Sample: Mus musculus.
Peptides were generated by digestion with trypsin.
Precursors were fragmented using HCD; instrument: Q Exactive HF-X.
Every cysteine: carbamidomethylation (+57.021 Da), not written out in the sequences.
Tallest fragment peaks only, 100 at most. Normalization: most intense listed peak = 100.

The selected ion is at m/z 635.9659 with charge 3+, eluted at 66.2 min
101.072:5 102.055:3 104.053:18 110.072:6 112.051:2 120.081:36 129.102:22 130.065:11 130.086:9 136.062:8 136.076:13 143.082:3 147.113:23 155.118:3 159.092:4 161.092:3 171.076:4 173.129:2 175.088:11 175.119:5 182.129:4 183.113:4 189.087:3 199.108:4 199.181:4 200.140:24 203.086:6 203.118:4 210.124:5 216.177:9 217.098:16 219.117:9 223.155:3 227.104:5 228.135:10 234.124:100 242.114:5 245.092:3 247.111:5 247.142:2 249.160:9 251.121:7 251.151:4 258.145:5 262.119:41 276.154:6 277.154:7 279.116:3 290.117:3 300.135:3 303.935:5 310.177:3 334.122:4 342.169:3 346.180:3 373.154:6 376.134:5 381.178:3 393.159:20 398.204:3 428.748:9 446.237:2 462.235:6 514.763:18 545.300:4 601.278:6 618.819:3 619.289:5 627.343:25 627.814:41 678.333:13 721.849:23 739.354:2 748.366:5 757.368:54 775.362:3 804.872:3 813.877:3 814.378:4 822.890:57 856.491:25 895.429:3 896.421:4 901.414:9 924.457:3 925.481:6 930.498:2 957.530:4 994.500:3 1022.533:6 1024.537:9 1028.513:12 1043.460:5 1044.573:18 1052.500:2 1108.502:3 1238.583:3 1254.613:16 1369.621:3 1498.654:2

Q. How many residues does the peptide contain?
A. 16 residues.

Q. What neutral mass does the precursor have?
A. It is 1904.876 Da, since (m/z − 1.00728) × 3 gives that value.

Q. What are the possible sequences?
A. NFMASTPEPRPSEWEK (99%)

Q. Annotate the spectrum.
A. 102.055 = immonium E, 104.053 = immonium M, 120.081 = immonium F, 129.102 = y1-H2O, 130.086 = y1-NH3, 147.113 = y1, 159.092 = immonium W, 161.092 = int ST-CO, 171.076 = int ST-H2O, 175.088 = int MA-CO, 189.087 = int ST, 199.108 = int TP, 203.086 = int MA, 227.104 = int PE, 234.124 = a2, 245.092 = b2-NH3, 251.121 = int FM-CO, 258.145 = y2-H2O, 262.119 = b2, 276.154 = y2, 279.116 = int FM, 290.117 = int MAS, 376.134 = b3-NH3, 393.159 = b3, 462.235 = y3, 514.763 = y8(2+), 627.814 = y10(2+), 678.333 = y11(2+), 721.849 = y12(2+), 748.366 = y13-H2O(2+), 757.368 = y13(2+), 775.362 = y6, 813.877 = y14-H2O(2+), 814.378 = y14-NH3(2+), 822.890 = y14(2+), 896.421 = y15(2+), 1028.513 = y8, 1254.613 = y10

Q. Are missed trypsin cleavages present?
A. Count: 0.